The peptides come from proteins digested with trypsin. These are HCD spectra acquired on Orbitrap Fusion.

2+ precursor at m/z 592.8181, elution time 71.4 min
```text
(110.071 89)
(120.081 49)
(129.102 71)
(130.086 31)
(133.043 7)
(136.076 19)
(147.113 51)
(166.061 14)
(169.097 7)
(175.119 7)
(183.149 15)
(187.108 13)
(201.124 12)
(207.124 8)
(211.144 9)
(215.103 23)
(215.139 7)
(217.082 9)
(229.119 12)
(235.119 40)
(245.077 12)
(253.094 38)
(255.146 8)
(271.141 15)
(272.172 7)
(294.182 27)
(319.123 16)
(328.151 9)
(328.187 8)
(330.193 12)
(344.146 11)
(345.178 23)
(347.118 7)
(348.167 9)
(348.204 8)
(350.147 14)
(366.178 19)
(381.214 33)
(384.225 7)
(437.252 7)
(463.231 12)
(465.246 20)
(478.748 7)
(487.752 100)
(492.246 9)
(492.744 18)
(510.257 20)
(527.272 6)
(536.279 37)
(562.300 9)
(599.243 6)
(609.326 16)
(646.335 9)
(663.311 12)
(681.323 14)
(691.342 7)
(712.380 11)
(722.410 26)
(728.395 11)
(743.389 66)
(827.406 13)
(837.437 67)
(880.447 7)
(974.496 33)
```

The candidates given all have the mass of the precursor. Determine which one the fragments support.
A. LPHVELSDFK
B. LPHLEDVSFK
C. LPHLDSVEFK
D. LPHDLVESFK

Candidate D, LPHDLVESFK. Ion matches (b and y): 9 for A, 9 for B, 9 for C and 13 for D.

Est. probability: 99%
Peak assignments:
110.071 immonium H
120.081 immonium F
129.102 y1-H2O
130.086 y1-NH3
147.113 y1
183.149 a2
201.124 int. DL-CO
207.124 int. PH-CO
211.144 b2
217.082 int. ES
229.119 int. DL
235.119 int. PH
253.094 int. HD
294.182 y2
328.187 int. DLV
330.193 b3-H2O
348.204 b3
350.147 int. PHD
366.178 int. HDL
381.214 y3
463.231 b4
465.246 int. HDLV
478.748 y8-H2O++
487.752 y8++
492.246 y4-H2O
510.257 y4
527.272 y9-H2O++
536.279 y9++
562.300 int. PHDLV
609.326 y5
691.342 int. PHDLVE
722.410 y6
837.437 y7
974.496 y8